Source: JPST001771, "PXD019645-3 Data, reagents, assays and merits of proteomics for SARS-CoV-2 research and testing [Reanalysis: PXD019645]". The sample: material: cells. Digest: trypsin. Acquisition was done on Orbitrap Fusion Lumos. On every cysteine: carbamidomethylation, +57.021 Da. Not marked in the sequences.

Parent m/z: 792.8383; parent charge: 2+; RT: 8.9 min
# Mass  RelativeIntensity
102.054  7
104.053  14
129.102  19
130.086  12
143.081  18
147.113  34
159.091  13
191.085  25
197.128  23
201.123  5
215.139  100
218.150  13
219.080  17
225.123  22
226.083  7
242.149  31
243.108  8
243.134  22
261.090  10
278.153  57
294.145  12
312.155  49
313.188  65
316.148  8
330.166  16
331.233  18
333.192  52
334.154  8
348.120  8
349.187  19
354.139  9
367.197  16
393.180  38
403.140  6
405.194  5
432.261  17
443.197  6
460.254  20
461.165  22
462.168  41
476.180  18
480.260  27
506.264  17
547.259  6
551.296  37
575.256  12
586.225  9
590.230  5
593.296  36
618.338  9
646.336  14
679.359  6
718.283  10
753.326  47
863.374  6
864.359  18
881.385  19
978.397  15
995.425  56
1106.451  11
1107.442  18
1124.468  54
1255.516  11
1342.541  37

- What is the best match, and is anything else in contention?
  ELSMENQCSLDMK
Reliability: 0.99
Lower-ranked matches: none close

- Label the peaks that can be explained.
  147.11: y1
278.15: y2
393.18: y3
506.26: y4
593.30: y5
753.33: y6
881.39: y7
995.43: y8
1124.47: y9
1255.52: y10
1342.54: y11
243.13: b2
330.17: b3
129.10: y1-H2O
130.09: y1-NH3
863.37: y7-H2O
864.36: y7-NH3
978.40: y8-NH3
1106.45: y9-H2O
1107.44: y9-NH3
225.12: b2-H2O
312.16: b3-H2O
443.20: b4-H2O
102.05: a1
215.14: a2
191.09: int(SM-CO)
201.12: int(LS)
219.08: int(SM)
243.11: int(NQ)
261.09: int(ME)
316.15: int(SLD)
348.12: int(SME)
403.14: int(NQC)
462.17: int(SMEN)
476.18: int(CSLD)
104.05: imm M

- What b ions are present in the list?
  b2 and b3.

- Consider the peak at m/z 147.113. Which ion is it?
  Assignment for m/z 147.113: y1, i.e. the last residue (K), charge 1+.

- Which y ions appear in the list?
  y1, y2, y3, y4, y5, y6, y7, y8, y9, y10 and y11.